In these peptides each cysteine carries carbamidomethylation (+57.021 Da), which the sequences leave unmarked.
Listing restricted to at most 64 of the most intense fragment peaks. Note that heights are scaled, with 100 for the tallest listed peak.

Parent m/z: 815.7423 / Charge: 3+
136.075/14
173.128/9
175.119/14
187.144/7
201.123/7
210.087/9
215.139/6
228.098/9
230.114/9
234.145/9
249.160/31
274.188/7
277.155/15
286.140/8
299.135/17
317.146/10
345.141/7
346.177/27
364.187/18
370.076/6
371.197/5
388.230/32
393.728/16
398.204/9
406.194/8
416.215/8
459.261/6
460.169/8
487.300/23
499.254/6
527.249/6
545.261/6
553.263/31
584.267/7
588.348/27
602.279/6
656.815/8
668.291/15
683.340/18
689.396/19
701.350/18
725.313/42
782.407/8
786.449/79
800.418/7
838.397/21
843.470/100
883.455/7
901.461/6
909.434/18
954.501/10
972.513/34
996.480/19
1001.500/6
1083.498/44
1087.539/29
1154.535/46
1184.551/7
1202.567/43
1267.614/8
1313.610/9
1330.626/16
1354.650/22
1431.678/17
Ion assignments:
175.119  y1
274.188  y2
388.230  y3
487.300  y4
588.348  y5
689.396  y6
786.449  y7
393.728  y7^2
843.470  y8
972.513  y9
1087.539  y10
1202.567  y11
1330.626  y12
1431.678  y13
317.146  b4
416.215  b5
545.261  b6
602.279  b7
701.350  b8
800.418  b9
901.461  b10
954.501  y9-H2O
1184.551  y11-H2O
1313.610  y12-NH3
656.815  y12-H2O^2
228.098  b3-H2O
299.135  b4-H2O
398.204  b5-H2O
527.249  b6-H2O
584.267  b7-H2O
683.340  b8-H2O
782.407  b9-H2O
883.455  b10-H2O
173.128  int(VT-CO)
187.144  int(TL-CO)
201.123  int(VT)
215.139  int(TL)
230.114  int(TQ)
286.140  int(VEG)
345.141  int(TQD)
460.169  int(TQDD)
Leading candidate: GTSAVEGVVTLTQDDEGPTTVNVR (prob. 99%)
PTMs: none
Chemical formula: C101H169N29O41
Precursor mass error: +0.8 ppm
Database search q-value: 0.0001
Order not shown by the fragments: G1-A4

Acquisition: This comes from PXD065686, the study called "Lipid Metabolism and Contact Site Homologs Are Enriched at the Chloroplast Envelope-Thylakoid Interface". Species: Lathyrus oleraceus. Conditions of this sample: material: chloroplast membrane fraction; extract: sucrose gradient membrane fraction, in-gel tryptic digest. Digestion enzyme: trypsin. The instrument in this experiment was Orbitrap Eclipse.